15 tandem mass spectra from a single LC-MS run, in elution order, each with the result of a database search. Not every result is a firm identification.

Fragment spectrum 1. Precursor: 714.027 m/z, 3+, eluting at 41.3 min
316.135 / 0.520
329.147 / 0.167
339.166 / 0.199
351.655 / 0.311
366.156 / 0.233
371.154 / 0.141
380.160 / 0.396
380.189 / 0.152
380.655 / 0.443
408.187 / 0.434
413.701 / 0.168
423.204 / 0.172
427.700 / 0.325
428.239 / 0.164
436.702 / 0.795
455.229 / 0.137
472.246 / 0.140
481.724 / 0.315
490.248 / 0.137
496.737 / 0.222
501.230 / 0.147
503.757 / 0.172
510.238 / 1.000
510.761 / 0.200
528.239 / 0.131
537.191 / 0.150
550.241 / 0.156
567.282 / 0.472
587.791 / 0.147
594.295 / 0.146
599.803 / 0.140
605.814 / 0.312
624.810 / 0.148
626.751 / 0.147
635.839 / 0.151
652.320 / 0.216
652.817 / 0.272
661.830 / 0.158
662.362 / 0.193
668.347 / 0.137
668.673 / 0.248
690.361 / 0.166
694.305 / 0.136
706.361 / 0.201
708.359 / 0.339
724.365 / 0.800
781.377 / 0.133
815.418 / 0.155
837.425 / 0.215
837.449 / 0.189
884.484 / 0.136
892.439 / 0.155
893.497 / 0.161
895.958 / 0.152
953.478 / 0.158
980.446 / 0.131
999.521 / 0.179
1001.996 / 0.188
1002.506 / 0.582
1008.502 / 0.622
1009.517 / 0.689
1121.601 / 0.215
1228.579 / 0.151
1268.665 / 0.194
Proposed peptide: HPDSH[Carbamidomethyl]QLFIGNLPHEVDK - 0.65; else HPD[Carbamidomethyl]SHQLFIGNLPHEVDK - 0.05
The fragments leave the site open.
Identified fragments under the best match: b5(2+) = 316.135 | b6-H2O(2+) = 371.154 | b6(2+) = 380.160 | b7-H2O(2+) = 427.700 | b7(2+) = 436.702 | y4-H2O = 472.246 | y4 = 490.248 | b8-H2O(2+) = 501.230 | b8(2+) = 510.238 | b11(2+) = 652.320 | b11(2+) iso1 = 652.817 | y6-H2O = 706.361 | precursor-NH3(3+) = 708.359 | y6 = 724.365 | y7 = 837.449 | y15(2+) = 895.958 | y16(2+) = 953.478 | y17(2+) = 1001.996 | y9 = 1008.502 | y10 = 1121.601 | y11 = 1268.665

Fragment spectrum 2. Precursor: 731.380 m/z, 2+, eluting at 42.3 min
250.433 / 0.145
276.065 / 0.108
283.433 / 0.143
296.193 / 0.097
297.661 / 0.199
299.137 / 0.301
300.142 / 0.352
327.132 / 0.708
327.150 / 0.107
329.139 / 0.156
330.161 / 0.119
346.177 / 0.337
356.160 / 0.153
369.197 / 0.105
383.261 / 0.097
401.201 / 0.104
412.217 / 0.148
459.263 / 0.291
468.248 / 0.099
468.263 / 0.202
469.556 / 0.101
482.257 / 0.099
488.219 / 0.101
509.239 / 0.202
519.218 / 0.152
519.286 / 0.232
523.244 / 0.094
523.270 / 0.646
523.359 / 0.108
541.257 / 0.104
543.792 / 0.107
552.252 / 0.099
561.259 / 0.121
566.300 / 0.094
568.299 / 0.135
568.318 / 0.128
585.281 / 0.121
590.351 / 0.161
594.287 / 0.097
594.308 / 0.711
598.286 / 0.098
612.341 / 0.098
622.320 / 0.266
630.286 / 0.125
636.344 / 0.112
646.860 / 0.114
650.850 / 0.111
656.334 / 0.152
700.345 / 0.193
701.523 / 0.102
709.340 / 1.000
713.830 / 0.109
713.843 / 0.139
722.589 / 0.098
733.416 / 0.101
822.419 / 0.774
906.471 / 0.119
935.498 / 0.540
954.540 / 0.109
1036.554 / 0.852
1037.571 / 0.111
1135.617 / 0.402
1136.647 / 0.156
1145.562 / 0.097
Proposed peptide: YYVTIIDAPGH[Carbamidomethyl]R - 0.70
Identified fragments: a2 = 299.137 | b2 = 327.132 | y2 = 369.197 | b4-H2O = 509.239 | y4 = 523.270 | y10(2+) = 568.318 | y5 = 594.308 | b5-H2O = 622.320 | y6 = 709.340 | y7 = 822.419 | y8 = 935.498 | y10 = 1135.617

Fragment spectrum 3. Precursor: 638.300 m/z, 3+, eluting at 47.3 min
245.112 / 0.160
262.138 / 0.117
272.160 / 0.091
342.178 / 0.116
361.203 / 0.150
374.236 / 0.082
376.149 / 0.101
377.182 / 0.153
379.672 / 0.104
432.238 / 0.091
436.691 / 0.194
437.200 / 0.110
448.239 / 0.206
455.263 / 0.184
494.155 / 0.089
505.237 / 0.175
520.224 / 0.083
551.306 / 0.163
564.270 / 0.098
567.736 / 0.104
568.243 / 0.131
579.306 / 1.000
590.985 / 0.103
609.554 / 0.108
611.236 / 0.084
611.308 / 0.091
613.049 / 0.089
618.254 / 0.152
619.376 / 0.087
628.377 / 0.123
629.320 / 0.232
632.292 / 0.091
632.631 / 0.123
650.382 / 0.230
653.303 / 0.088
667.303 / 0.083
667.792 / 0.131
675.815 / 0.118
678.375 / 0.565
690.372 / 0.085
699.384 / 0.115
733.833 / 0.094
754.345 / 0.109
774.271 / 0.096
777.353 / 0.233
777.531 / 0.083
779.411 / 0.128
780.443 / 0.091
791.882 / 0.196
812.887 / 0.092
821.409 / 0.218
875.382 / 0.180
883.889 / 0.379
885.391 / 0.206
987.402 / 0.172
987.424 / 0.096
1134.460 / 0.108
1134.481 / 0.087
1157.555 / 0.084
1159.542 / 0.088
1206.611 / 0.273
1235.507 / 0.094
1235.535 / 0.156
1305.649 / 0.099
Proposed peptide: RGFAFVTFDDH[Carbamidomethyl]DSVDK - 0.55; else RGFAFVTFDD[Carbamidomethyl]HDSVDK - 0.15
The fragments leave the site open.
Identified fragments under the best match: y2-NH3 = 245.112 | y2 = 262.138 | b3 = 361.203 | b4 = 432.238 | y7(2+) = 436.691 | y4 = 448.239 | a5 = 551.306 | y9(2+) = 567.736 | y9(2+) iso1 = 568.243 | b5 = 579.306 | y10(2+) = 618.254 | precursor-H2O(3+) = 632.292 | precursor-NH3(3+) = 632.631 | b11-NH3(2+) = 667.303 | y11(2+) = 667.792 | b11(2+) = 675.815 | b6 = 678.375 | b7 = 779.411 | b15-NH3(2+) = 875.382 | b15(2+) = 883.889 | y8 = 987.402 | y9 = 1134.460 | y10 = 1235.507

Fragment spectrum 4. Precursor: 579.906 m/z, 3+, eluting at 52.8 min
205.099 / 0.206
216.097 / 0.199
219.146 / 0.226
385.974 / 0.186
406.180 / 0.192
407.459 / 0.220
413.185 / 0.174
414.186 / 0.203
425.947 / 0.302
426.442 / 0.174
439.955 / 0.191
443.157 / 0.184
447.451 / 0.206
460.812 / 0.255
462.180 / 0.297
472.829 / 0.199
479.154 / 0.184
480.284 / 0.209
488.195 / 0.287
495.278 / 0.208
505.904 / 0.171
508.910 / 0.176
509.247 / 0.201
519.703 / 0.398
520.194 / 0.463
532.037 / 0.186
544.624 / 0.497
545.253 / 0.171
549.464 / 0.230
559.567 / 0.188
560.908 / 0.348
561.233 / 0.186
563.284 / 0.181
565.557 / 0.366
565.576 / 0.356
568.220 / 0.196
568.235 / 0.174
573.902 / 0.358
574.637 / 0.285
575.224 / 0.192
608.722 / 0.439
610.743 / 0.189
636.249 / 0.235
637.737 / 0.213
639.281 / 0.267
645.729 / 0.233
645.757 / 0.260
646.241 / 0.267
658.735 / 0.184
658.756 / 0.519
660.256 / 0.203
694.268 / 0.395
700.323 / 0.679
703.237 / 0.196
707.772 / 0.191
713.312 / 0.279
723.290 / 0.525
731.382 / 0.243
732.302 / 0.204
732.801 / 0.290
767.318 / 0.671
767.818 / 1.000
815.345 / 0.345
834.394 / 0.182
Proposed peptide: GFAFVTFDDHDSVDK and a calcium ion in place of two protons (+37.947 Da), position not fixed by the fragments - 0.40
Identified fragments: b2 = 205.099 | y12(3+) = 488.195 | y5-H2O = 545.253 | precursor-H2O(3+) = 573.902 | y10(2+) = 608.722 | b11(2+) = 645.729 | y6 = 700.323 | y12-NH3(2+) = 723.290 | y13(2+) = 767.318 | y13(2+) iso1 = 767.818 | y7 = 815.345

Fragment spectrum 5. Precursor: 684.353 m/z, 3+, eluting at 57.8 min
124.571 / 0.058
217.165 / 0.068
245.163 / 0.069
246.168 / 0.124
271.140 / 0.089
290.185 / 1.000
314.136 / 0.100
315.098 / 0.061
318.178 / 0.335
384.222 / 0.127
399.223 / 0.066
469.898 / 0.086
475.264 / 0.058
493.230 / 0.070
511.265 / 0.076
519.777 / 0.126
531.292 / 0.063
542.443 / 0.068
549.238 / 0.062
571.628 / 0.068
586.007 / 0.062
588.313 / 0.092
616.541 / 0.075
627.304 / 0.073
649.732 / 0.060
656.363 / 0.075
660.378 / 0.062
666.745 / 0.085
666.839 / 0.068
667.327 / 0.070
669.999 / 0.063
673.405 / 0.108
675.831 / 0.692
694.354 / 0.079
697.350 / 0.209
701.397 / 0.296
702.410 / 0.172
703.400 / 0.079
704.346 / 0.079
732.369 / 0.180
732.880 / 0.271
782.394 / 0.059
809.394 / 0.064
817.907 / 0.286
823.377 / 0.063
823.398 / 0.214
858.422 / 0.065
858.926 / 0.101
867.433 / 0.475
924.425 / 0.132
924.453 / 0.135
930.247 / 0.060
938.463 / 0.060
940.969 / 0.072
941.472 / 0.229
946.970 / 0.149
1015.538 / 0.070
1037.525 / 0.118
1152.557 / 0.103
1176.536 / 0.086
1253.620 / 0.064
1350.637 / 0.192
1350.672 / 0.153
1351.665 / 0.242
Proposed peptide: [Carbamidomethyl]-LFVGNLPTDITEEDFKR - 0.80
Identified fragments: int. VGN = 271.140 | a2 = 290.185 | int. PTD = 314.136 | b2 = 318.178 | int. VGNL = 384.222 | b5 = 588.313 | y10(2+) = 627.304 | y11-NH3(2+) = 667.327 | a6 = 673.405 | y11(2+) = 675.831 | y5 = 694.354 | b6 = 701.397 | y12(2+) = 732.369 | y14-NH3(2+) = 809.394 | y14(2+) = 817.907 | y6 = 823.398 | y15-H2O(2+) = 858.422 | y15-NH3(2+) = 858.926 | y15(2+) = 867.433 | y7 = 924.453 | y16(2+) = 940.969 | y8 = 1037.525 | y9 = 1152.557 | y10 = 1253.620 | y11 = 1350.637

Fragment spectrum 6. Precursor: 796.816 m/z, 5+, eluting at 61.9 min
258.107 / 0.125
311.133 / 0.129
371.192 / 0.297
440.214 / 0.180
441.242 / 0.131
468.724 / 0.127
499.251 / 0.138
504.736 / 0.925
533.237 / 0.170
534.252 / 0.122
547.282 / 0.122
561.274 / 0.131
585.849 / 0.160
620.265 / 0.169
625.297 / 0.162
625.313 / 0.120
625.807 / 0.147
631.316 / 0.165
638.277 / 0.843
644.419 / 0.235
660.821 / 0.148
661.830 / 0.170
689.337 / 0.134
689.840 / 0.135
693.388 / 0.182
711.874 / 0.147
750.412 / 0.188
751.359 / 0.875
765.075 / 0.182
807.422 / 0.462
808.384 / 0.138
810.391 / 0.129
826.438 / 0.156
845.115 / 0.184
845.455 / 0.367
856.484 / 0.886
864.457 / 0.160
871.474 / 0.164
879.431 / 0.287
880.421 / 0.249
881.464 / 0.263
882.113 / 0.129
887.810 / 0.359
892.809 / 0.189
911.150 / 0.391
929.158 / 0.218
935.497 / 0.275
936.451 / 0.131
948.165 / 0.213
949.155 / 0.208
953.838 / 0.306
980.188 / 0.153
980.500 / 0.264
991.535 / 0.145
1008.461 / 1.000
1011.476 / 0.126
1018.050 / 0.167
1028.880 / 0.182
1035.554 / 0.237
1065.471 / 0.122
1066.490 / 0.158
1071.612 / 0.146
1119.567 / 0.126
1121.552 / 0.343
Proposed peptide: LHEEEIQELQAQIQEQH[Carbamidomethyl]VQIDVDVSKPDLTAALR - 0.30; else LHEEEIQELQAQIQE[Carbamidomethyl]QHVQIDVDVSKPDLTAALR - 0.05
The fragments leave the site open.
Identified fragments under the best match: int. QE = 258.107 | int. EIQ = 371.192 | b7(2+) = 440.214 | int. QELQ = 499.251 | b8(2+) = 504.736 | b9(2+) = 561.274 | y11(2+) = 585.849 | b5-H2O = 620.265 | b10(2+) = 625.313 | b5 = 638.277 | y6 = 644.419 | b11(2+) = 660.821 | y14(2+) = 750.412 | b6 = 751.359 | y8 = 856.484 | b7 = 879.431 | y24(3+) = 911.150 | y25(3+) = 953.838 | y26(3+) = 991.535 | b8 = 1008.461 | y10 = 1071.612 | b9 = 1121.552

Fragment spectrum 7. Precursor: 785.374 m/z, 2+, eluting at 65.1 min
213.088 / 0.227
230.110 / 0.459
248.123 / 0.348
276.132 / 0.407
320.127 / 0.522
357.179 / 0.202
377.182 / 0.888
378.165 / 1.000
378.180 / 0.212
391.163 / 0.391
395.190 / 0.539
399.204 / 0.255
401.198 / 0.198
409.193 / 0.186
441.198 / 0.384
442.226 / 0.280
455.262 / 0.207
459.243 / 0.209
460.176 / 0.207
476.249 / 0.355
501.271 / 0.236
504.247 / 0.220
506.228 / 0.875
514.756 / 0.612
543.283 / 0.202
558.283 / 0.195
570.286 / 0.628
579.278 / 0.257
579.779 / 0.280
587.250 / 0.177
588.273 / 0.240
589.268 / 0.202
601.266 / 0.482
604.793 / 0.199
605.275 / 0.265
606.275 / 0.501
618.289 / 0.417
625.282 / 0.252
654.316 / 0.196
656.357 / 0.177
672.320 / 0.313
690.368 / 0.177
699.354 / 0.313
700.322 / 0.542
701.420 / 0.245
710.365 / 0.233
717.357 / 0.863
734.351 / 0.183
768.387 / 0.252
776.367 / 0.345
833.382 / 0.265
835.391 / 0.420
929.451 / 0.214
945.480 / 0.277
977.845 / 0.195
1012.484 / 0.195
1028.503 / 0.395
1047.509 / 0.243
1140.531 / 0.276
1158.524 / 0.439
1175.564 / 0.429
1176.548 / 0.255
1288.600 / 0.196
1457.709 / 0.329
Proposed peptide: FDGALNVDLTEFQT - 0.99
Modifications: none
Formula: C70H104N16O25
Calculated mass: 1568.7359 Da
Matched intensity: 51%
Bond coverage: 8 of 13
Identified fragments: y2-H2O = 230.110 | y2 = 248.123 | b3 = 320.127 | int. DGAL = 357.179 | y3-H2O = 377.182 | y3-NH3 = 378.165 | b4 = 391.163 | y3 = 395.190 | a5 = 476.249 | b5 = 504.247 | y4-H2O = 506.228 | b6-NH3 = 601.266 | b6 = 618.289 | y5 = 625.282 | b7-H2O = 699.354 | b7-NH3 = 700.322 | b7 = 717.357 | precursor-H2O(2+) = 776.367 | y7-H2O = 835.391 | b9 = 945.480 | b10-H2O = 1028.503 | b11-NH3 = 1158.524 | b11 = 1175.564

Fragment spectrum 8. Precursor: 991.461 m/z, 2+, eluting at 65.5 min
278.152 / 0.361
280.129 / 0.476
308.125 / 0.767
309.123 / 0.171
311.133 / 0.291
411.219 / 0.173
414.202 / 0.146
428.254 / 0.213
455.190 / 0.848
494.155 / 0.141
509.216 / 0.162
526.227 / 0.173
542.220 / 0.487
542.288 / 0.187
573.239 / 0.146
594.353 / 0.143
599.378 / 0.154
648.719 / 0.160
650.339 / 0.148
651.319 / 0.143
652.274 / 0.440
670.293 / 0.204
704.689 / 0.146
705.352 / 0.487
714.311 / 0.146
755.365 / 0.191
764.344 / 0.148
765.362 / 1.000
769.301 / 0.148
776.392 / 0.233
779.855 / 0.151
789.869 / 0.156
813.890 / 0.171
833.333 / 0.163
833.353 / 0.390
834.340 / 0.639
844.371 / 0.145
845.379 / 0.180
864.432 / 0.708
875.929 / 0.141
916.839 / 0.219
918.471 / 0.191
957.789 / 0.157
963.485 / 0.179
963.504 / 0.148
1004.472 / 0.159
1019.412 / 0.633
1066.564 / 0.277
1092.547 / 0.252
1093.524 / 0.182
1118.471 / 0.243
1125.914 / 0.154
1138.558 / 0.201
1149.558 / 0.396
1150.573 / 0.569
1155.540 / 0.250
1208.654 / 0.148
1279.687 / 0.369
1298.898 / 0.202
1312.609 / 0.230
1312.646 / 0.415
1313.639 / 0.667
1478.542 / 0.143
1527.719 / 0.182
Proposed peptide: [Carbamidomethyl]-SYFSQYGEVVDC[Carbamidomethyl]VIMK - 0.75
Identified fragments: y2 = 278.152 | a2 = 280.129 | b2 = 308.125 | b3 = 455.190 | int. YFSQ = 526.227 | b4 = 542.220 | y5 = 650.339 | b5-H2O = 652.274 | b5 = 670.293 | y13-H2O(2+) = 755.365 | y6 = 765.362 | b6 = 833.353 | y7 = 864.432 | y8 = 963.504 | b8 = 1019.412 | y9 = 1092.547 | b9 = 1118.471 | y10 = 1149.558 | y11 = 1312.646 | y11 iso1 = 1313.639 | y13 = 1527.719

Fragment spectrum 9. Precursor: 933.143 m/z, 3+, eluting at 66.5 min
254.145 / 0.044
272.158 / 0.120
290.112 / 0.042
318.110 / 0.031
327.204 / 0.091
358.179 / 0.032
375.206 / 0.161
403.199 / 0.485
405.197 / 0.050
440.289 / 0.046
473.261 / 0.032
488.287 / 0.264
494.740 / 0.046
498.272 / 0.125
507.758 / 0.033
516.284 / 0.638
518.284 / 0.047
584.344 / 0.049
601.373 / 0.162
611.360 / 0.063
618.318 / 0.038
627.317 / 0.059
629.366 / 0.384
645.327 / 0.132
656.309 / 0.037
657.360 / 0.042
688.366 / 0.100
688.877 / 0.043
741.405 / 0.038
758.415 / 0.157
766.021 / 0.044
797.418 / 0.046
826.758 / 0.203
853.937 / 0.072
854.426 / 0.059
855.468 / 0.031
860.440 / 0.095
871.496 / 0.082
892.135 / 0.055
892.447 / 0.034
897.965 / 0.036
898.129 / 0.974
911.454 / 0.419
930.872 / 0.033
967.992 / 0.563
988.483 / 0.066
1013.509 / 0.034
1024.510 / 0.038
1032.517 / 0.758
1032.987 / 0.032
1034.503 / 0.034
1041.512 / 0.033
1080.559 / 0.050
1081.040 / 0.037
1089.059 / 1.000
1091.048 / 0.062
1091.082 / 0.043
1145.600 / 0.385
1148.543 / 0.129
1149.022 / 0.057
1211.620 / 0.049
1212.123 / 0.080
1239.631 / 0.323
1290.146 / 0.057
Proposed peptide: ITGMLLEIDNSELLHM[Carbamidomethyl]LESPESLR - 0.30; else ITGMLLEIDNSELLH[Carbamidomethyl]MLESPESLR - 0.05
The fragments leave the site open.
Identified fragments under the best match: b3 = 272.158 | a4 = 375.206 | b4 = 403.199 | a5 = 488.287 | b5-H2O = 498.272 | b5 = 516.284 | a6 = 601.373 | b6-H2O = 611.360 | b6 = 629.366 | y6 = 688.366 | y12(2+) = 741.405 | b7 = 758.415 | b8 = 871.496

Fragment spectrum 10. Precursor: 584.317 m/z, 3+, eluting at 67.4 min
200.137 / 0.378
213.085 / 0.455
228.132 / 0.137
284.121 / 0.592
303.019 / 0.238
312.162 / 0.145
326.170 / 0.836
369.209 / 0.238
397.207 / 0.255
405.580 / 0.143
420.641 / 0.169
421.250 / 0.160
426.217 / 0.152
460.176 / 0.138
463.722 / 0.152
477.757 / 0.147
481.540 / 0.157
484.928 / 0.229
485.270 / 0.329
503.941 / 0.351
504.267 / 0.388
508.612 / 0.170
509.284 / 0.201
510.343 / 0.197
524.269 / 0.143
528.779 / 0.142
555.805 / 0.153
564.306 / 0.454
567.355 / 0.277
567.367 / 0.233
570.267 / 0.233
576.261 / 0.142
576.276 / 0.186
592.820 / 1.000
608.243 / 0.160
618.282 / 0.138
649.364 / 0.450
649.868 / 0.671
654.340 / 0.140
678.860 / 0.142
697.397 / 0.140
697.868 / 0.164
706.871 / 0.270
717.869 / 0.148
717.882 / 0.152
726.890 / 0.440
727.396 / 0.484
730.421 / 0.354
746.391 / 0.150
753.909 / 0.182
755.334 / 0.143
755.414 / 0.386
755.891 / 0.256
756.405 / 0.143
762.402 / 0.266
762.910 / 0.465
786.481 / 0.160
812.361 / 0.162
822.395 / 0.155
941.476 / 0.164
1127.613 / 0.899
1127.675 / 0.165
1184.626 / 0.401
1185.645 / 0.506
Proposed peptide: none found

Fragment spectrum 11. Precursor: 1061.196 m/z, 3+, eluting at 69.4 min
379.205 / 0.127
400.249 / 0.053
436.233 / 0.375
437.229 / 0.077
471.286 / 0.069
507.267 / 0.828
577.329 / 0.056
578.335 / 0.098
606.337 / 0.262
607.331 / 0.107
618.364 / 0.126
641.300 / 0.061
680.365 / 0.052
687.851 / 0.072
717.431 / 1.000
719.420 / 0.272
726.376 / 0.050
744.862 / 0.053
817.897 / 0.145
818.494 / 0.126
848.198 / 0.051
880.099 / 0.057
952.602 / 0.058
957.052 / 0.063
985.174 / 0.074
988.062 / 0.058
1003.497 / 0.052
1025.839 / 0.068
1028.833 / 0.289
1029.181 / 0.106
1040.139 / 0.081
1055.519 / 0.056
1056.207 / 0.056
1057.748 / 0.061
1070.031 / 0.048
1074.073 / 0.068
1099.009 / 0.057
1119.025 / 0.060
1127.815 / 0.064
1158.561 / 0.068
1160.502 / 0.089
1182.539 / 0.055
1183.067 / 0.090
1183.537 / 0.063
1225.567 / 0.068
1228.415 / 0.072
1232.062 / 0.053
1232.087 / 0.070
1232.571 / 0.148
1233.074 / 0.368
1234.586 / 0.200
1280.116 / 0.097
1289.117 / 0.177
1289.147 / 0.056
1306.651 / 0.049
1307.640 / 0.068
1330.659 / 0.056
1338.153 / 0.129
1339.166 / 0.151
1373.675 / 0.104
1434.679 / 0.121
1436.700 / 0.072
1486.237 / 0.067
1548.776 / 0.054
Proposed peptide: [Carbamidomethyl]-KITAFVPNDGC[Carbamidomethyl]LNFIEENDEVLVAGFGR - 0.45; else K[Carbamidomethyl]ITAFVPNDGC[Carbamidomethyl]LNFIEENDEVLVAGFGR - 0.05
The fragments leave the site open.
Identified fragments under the best match: y3 = 379.205 | b3 = 400.249 | y4 = 436.233 | b4 = 471.286 | y5 = 507.267 | y6 = 606.337 | b5 = 618.364 | b6 = 717.431 | y7 = 719.420 | b14(2+) = 817.897 | y8 = 818.494 | b17(2+) = 1003.497 | precursor-NH3(3+) = 1055.519 | y19(2+) = 1070.031 | y20-NH3(2+) = 1119.025 | b20(2+) = 1182.539 | b21(2+) = 1232.087 | y22(2+) = 1233.074 | b22-NH3(2+) = 1280.116 | b23(2+) = 1338.153 | b12 = 1373.675 | y13 = 1434.679

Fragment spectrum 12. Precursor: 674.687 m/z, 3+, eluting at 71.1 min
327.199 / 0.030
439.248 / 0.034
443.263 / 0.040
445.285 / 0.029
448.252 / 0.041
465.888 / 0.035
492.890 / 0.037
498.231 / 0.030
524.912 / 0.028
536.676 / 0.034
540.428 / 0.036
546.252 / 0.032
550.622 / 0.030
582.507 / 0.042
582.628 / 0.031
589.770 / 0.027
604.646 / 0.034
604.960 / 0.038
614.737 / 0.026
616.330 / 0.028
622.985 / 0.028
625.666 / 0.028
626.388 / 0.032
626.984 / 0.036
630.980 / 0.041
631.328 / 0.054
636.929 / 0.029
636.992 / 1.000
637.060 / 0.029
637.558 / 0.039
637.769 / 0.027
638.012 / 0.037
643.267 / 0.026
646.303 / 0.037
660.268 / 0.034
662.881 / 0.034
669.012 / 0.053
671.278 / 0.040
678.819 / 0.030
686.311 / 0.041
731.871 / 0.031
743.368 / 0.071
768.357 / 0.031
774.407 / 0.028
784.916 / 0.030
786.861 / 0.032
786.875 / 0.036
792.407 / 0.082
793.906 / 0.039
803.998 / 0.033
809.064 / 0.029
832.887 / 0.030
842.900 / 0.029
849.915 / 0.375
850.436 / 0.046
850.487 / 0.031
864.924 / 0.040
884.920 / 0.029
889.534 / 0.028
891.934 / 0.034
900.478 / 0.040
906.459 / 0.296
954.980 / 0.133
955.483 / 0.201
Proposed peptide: unknown

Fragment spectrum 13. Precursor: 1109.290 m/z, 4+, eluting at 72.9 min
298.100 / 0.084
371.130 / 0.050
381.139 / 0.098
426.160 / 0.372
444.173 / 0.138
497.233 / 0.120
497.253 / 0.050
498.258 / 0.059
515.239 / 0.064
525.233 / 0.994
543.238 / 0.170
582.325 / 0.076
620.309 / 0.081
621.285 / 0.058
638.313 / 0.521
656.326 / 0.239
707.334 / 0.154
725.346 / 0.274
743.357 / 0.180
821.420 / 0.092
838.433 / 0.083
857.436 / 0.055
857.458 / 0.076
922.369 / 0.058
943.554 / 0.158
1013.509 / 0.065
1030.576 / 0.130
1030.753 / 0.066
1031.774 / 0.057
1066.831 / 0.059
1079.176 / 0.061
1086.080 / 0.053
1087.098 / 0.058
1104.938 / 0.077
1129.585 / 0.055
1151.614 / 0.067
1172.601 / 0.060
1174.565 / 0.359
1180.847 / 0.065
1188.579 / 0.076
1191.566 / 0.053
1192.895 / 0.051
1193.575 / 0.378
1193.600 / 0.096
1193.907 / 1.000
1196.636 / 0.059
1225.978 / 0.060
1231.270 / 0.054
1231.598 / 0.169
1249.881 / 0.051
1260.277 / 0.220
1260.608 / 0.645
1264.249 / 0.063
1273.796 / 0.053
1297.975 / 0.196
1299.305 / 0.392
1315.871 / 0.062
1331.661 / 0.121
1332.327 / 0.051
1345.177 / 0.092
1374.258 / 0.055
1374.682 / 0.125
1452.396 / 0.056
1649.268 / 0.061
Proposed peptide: EE[Carbamidomethyl]QVISLGPQVAEGENVFGVC[Carbamidomethyl]HIFASFNDTFVHVTDLSGK - 0.15; else E[Carbamidomethyl]EQVISLGPQVAEGENVFGVC[Carbamidomethyl]HIFASFNDTFVHVTDLSGK - 0.10; else [Carbamidomethyl]-EEQVISLGPQVAEGENVFGVC[Carbamidomethyl]HIFASFNDTFVHVTDLSGK - 0.10
The fragments leave the site open.
Identified fragments under the best match: b2-H2O = 298.100 | b3-H2O = 426.160 | b3 = 444.173 | b4-H2O = 525.233 | b4 = 543.238 | b5-H2O = 638.313 | b5 = 656.326 | b6-H2O = 725.346 | b6 = 743.357 | b7-H2O = 838.433 | y32(3+) = 1174.565 | y21-H2O(2+) = 1188.579 | y33(3+) = 1193.575 | y33(3+) iso1 = 1193.907 | y34(3+) = 1231.270 | y34(3+) iso1 = 1231.598 | y35(3+) = 1260.277 | y35(3+) iso1 = 1260.608 | y36(3+) = 1297.975

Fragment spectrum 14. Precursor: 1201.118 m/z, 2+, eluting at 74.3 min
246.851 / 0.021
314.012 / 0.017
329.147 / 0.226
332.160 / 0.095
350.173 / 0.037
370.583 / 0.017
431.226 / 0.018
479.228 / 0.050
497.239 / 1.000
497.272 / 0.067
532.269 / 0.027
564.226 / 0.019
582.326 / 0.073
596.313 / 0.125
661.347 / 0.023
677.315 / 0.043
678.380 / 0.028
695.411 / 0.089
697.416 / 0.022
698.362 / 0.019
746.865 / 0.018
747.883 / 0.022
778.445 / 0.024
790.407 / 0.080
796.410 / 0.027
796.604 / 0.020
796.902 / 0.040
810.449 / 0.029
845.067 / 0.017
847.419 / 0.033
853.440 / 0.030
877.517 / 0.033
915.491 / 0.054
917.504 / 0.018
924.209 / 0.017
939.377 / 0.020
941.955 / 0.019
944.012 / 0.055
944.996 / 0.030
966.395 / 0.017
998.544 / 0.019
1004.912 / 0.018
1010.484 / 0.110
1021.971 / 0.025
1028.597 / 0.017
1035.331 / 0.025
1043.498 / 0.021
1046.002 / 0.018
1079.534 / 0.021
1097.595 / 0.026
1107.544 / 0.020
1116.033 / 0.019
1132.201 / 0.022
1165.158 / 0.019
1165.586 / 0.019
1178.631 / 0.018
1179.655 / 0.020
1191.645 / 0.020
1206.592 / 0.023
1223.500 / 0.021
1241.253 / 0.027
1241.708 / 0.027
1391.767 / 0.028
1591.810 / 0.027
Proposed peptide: EIAEAYLGYPVTNAVITVPAYF - 0.90
Modifications: none
Formula: C115H169N23O33
Calculated mass: 2400.2253 Da
Matched intensity: 61%
Bond coverage: 10 of 21
Identified fragments: y2 = 329.147 | int. PAY = 332.160 | y4-H2O = 479.228 | y4 = 497.239 | int. PVTNAV = 582.326 | y5 = 596.313 | b6 = 677.315 | b7 = 790.407 | y7 = 810.449 | b8 = 847.419 | b9 = 1010.484 | b10 = 1107.544 | y11-NH3 = 1178.631 | b11 = 1206.592 | y13 = 1391.767 | b15 = 1591.810

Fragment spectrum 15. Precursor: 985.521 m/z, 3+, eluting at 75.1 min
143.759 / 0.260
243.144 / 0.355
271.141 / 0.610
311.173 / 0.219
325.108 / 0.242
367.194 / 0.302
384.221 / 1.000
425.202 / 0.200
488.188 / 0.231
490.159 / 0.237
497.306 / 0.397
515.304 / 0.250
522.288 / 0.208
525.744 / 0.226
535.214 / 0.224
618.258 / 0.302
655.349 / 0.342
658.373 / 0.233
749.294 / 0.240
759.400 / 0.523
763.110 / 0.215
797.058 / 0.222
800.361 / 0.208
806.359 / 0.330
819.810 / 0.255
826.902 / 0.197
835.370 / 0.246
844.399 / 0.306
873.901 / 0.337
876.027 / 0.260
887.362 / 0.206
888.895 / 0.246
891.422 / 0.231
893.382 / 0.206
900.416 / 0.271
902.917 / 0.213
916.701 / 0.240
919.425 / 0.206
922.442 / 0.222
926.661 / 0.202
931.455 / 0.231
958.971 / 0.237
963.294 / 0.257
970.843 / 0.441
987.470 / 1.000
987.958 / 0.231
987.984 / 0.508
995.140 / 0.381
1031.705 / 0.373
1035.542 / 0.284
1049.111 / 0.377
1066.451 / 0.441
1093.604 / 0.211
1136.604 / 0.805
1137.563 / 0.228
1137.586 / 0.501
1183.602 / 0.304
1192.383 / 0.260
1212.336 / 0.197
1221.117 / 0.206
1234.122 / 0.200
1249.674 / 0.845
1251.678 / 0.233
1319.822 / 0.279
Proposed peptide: [Carbamidomethyl]-NVLIFDLGGGTFDVSILTIDDGIFEVK - 0.40
Identified fragments: a2 = 243.144 | b2 = 271.141 | b3-NH3 = 367.194 | b3 = 384.221 | b4 = 497.306 | y4 = 522.288 | b6 = 759.400 | y8 = 922.442 | y9 = 1035.542 | y10 = 1136.604 | y23-NH3(2+) = 1221.117 | y11 = 1249.674

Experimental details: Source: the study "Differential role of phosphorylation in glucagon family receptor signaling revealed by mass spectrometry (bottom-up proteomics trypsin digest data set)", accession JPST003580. The origin of the sample is Homo sapiens. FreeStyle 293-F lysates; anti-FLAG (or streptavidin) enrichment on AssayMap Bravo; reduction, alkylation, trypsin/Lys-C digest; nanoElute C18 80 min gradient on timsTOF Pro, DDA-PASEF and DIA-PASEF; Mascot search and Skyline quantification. Recorded for this sample: strain: FreeStyle 293-F; material: cells; treatment: biotinylated GCGR antagonist; dose: 1 µM; time: 10 min. Enzyme used for proteolysis: trypsin.